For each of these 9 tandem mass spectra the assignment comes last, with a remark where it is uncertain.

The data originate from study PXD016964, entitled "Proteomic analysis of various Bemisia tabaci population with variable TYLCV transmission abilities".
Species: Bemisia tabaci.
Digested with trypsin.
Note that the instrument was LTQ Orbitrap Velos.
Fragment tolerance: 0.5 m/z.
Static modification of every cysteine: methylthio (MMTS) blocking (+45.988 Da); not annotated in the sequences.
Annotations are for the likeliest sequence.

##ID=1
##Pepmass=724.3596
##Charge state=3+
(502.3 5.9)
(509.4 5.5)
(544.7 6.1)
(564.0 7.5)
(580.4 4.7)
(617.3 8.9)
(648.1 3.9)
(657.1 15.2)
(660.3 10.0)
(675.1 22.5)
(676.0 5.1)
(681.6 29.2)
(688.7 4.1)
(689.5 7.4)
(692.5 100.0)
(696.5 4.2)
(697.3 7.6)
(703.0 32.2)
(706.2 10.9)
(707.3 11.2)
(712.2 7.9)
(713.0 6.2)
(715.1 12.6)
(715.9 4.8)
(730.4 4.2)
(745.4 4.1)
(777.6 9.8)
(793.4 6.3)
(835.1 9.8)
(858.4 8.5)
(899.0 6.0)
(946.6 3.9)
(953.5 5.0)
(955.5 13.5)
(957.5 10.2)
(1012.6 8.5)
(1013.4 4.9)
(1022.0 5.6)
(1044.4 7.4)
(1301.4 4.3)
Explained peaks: y4 at 502.3, y5 at 617.3, y6 at 730.4, y7 at 858.4, y9 at 1044.4, y12++ at 689.5, y17++ at 957.5, y18+++ at 681.6, b7 at 793.4, b10++ at 564.0, b12++ at 657.1, b14++ at 777.6, b15++ at 835.1, b16++ at 899.0, b17++ at 955.5, b17-H2O++ at 946.6, b18++ or y18-H2O++ at 1012.6
Rank 1: KKHNDAVGEM[+15.9949]GEQIDQLNK at M+1
Match probability: 0.99
Other possibilities: none found
Calculated monoisotopic mass: 2169.0484 Da

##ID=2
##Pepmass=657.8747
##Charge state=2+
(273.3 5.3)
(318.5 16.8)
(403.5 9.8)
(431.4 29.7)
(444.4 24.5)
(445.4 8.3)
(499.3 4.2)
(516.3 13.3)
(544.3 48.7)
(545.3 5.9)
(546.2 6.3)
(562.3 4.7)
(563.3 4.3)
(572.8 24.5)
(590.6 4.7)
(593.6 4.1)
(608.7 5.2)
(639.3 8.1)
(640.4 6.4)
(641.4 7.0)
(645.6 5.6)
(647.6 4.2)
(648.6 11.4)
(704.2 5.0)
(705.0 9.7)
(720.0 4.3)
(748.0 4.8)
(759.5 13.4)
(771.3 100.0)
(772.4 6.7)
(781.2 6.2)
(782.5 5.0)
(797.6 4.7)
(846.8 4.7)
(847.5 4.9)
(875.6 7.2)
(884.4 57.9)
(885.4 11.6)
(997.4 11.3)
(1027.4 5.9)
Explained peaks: y4 at 444.4, y7 at 771.3, y8 at 884.4, y9 at 997.4, y9++ at 499.3, y10++ at 572.8, b4 at 431.4, b5 at 544.3, b10 at 1027.4, y6-NH3 at 639.3, b6-H2O at 641.4, a5 at 516.3, prec-H2O++ at 648.6, y4 isotope at 445.4, b5 isotope at 545.3, y7 isotope at 772.4, y8 isotope at 885.4
Rank 1: GLFLIDPN[+0.9840]GVLR
Match probability: 0.95
Other possibilities: none found
Calculated monoisotopic mass: 1313.7343 Da

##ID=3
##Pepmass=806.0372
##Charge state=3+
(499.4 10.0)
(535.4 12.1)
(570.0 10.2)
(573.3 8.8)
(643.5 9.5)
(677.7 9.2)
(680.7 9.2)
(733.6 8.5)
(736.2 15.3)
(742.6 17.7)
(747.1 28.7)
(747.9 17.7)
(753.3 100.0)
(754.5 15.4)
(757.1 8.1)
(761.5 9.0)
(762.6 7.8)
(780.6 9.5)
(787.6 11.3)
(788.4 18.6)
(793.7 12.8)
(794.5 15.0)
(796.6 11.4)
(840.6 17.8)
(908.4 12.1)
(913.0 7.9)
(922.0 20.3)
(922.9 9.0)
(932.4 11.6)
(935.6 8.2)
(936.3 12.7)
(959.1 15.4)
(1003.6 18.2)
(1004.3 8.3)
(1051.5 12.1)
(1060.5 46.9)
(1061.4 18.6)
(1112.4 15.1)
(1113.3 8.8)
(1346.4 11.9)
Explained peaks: y7 at 908.4, y9 at 1112.4, y11 at 1346.4, y12++ at 742.6, y14++ at 840.6, y15++ at 922.0, y16++ at 1003.6, y17++ at 1060.5, y18+++ at 753.3, b5 at 573.3, b6 at 736.2, b8 at 932.4, b9++ at 535.4, b12++ at 680.7, b16++ at 959.1, y15-H2O++ at 913.0, y17-H2O++ or b9-H2O at 1051.5, y9 isotope at 1113.3
Rank 1: SAHNYYPVHSFGFFFDQHSK at M+1
Match probability: 0.99
Other possibilities: none found
Calculated monoisotopic mass: 2414.0869 Da

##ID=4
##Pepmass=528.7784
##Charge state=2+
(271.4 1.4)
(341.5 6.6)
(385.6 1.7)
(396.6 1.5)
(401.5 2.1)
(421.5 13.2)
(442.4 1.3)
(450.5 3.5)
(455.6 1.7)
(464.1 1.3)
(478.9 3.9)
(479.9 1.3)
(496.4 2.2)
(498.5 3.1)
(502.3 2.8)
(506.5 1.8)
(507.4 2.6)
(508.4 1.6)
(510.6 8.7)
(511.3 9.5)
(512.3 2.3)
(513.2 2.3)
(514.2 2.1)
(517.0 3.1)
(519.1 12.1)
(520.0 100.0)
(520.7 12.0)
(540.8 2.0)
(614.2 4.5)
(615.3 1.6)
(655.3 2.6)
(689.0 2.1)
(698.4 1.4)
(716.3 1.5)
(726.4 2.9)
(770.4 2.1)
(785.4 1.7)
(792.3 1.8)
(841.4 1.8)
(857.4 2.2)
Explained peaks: y6 at 614.2, y8 at 770.4, y9++ at 421.5, y10++ at 478.9, prec-H2O++ at 519.1, y6 isotope at 615.3
Rank 1: VDAGVTHAASK at M+1
Match probability: 0.98
Other possibilities: none found
Calculated monoisotopic mass: 1054.5407 Da

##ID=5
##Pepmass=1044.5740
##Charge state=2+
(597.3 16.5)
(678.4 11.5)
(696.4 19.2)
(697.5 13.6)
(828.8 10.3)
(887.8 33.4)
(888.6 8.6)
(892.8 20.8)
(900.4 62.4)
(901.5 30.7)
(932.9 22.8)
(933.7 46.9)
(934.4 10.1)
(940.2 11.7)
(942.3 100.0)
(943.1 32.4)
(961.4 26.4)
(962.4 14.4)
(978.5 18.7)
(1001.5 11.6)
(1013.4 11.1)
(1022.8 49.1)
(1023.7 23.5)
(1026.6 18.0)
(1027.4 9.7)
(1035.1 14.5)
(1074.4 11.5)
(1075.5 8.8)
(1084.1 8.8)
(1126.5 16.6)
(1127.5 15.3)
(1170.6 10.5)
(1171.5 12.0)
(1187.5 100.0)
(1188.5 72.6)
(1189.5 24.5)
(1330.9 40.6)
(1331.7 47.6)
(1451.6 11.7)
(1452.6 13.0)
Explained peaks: y7 at 900.4, y8 at 1013.4, y9 at 1126.5, y12 at 1451.6, y16++ at 940.2, b9 at 961.4, b10 at 1074.4, b11 at 1187.5, b17++ at 942.3, b11-NH3 at 1170.6, prec-H2O++ at 1035.1, y7 isotope at 901.5, b9 isotope at 962.4, b10 isotope at 1075.5, b11 isotope at 1188.5, y12 isotope at 1452.6
Rank 1: HAANKNPLDLIPELEKVW at M+1
Match probability: 0.70
Other possibilities: HAAN[+0.9840]KNPLDLIPELEKVW (prob. 0.10); HAANKN[+0.9840]PLDLIPELEKVW (prob. 0.10)
A deamidated peptide is hard to tell from a heavier isotope of the unmodified one.

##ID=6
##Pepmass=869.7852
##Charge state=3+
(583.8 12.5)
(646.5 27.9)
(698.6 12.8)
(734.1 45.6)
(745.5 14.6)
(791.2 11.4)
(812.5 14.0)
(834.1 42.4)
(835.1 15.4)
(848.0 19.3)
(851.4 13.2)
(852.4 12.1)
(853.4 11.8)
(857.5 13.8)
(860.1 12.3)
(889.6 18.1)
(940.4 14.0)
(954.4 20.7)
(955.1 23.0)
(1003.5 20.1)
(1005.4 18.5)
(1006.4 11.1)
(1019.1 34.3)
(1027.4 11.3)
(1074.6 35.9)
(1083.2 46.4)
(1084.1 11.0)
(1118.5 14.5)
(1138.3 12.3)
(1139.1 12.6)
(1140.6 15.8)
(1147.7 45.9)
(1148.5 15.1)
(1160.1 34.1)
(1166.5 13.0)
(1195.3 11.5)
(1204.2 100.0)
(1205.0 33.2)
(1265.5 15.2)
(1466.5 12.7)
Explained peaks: y5 at 646.5, y6 at 745.5, y8 at 1003.5, y9 at 1166.5, y9++ at 583.8, y11++ at 698.6, y12++ at 734.1, y14++ at 834.1, y16++ at 954.4, y17++ at 1019.1, y18++ at 1083.2, y19++ at 1147.7, y20++ at 1204.2, b7 at 812.5, b8 at 940.4, b9 at 1027.4, b10 at 1140.6, b20++ at 1160.1, y7-NH3 at 857.5, y20-H2O++ at 1195.3
Rank 1: AKLEQELQSIANDYEEVTKELR at M+1
Match probability: 0.99
Other possibilities: none found
Calculated monoisotopic mass: 2605.3235 Da

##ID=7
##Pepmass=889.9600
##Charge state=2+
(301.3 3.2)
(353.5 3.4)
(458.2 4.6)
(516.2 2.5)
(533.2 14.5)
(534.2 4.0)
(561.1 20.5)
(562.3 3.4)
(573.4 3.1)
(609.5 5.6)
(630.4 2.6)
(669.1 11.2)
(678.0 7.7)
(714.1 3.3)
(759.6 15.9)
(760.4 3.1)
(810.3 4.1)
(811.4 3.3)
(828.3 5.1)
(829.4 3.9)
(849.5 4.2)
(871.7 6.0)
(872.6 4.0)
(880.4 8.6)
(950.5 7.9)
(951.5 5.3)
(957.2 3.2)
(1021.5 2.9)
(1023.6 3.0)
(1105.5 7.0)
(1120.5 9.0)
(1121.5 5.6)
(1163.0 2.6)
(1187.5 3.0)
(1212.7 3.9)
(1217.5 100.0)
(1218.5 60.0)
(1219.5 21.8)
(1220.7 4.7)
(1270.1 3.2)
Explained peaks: y4 at 573.4, y6 at 849.5, y7 at 950.5, y9 at 1120.5, y10 at 1217.5, y10++ at 609.5, y11++ at 678.0, y12++ at 759.6, b4 at 561.1, b7 at 828.3, y11-H2O++ at 669.1, b7-H2O at 810.3, b10-H2O at 1187.5, a4 at 533.2, a5 at 630.4, prec-H2O++ at 880.4, b4 isotope at 562.3, y7 isotope at 951.5, y9 isotope at 1121.5, y10 isotope at 1218.5
Rank 1: MEYHPGITYLWIVR at M+1
Match probability: 0.99
Other possibilities: none found
Calculated monoisotopic mass: 1776.9021 Da

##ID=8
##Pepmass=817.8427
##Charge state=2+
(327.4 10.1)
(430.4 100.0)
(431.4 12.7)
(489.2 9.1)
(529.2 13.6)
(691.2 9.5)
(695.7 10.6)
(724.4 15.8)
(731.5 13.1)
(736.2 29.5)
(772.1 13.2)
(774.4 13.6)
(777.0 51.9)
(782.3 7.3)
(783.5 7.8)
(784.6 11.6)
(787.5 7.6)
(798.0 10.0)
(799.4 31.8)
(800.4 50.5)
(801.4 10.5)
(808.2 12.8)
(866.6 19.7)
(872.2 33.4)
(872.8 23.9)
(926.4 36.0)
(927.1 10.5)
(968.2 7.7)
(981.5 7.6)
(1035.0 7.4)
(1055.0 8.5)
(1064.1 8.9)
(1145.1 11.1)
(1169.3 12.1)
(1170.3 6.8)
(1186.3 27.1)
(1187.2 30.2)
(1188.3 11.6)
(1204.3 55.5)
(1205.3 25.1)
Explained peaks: y4 at 430.4, y5 at 529.2, y8 at 774.4, y15++ at 724.4, b13 at 1204.3, b13-H2O at 1186.3, a6 at 489.2, prec-H2O++ at 808.2, y4 isotope at 431.4, b13 isotope at 1205.3
Rank 1: DATDGGDNNGGMVPADK at M+1
Match probability: 0.85
Other possibilities: none found
Calculated monoisotopic mass: 1632.6686 Da

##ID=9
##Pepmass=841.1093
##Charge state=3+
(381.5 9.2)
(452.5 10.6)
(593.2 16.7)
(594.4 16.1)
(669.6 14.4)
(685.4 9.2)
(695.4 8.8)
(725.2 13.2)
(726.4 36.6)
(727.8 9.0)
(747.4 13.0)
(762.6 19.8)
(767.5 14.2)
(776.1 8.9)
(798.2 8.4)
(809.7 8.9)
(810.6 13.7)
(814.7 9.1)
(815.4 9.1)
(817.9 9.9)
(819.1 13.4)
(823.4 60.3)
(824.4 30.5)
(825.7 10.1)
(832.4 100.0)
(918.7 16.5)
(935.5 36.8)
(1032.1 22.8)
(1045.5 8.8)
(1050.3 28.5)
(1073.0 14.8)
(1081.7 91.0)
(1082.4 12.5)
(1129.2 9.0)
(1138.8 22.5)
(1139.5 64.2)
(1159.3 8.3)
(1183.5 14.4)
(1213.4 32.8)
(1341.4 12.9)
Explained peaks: y6 at 685.4, y13++ at 669.6, b6 at 593.2, b11 at 1183.5, b15++ at 762.6, b18++ at 918.7, b20++ at 1032.1, b21++ at 1081.7, b22++ at 1139.5, b16++ or y7 at 798.2
Rank 1: HIGDLGNIYAEPSGVAQINIVDPK at M+1
Match probability: 0.85
Other possibilities: none found
Calculated monoisotopic mass: 2519.3020 Da